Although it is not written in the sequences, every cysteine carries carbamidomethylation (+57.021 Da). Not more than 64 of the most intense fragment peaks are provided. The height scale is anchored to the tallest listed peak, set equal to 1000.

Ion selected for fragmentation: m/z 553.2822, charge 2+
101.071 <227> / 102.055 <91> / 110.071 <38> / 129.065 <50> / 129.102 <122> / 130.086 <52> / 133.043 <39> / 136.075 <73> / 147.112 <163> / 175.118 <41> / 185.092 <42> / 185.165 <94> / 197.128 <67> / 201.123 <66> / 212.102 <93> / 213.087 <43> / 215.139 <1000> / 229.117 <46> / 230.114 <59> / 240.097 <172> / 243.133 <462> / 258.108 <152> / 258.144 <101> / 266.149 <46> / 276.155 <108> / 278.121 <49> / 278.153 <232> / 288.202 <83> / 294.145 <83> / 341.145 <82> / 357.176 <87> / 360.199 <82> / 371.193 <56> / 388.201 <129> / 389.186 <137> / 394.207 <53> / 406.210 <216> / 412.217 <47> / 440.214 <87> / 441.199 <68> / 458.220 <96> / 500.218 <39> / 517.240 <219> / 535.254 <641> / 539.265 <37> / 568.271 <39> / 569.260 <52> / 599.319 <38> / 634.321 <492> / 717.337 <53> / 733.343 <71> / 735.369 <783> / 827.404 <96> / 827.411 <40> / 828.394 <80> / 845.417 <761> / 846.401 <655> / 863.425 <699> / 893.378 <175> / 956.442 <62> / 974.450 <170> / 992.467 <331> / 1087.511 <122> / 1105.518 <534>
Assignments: 101.071 [imm. Q], 102.055 [imm. E], 129.102 [y1-H2O], 130.086 [y1-NH3], 147.112 [y1], 201.123 [int. TV], 212.102 [int. QT-H2O], 215.139 [a2], 229.117 [int. VE], 230.114 [int. QT], 240.097 [int. EQ-H2O], 243.133 [b2], 258.108 [int. EQ], 278.153 [y2], 357.176 [int. VEQ], 371.193 [b3], 388.201 [y3-H2O], 389.186 [y3-NH3], 406.210 [y3], 458.220 [int. EQTV], 517.240 [y4-H2O], 535.254 [y4], 634.321 [y5], 735.369 [y6], 845.417 [y7-H2O], 846.401 [y7-NH3], 863.425 [y7], 974.450 [y8-H2O], 992.467 [y8]
Best hit: LEQTVEQMK
Estimated probability: 99%
Other candidates: none found
PTMs: none
Theoretical neutral mass: 1104.5485 Da
Mass error: +1.2 ppm
Matched intensity: 75%
Backbone bonds with an ion: 8 of 8
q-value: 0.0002

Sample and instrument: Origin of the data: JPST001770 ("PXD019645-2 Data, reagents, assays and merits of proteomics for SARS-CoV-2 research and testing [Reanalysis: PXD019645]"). The digesting enzyme was trypsin. Mass spectrometer: Orbitrap Fusion Lumos.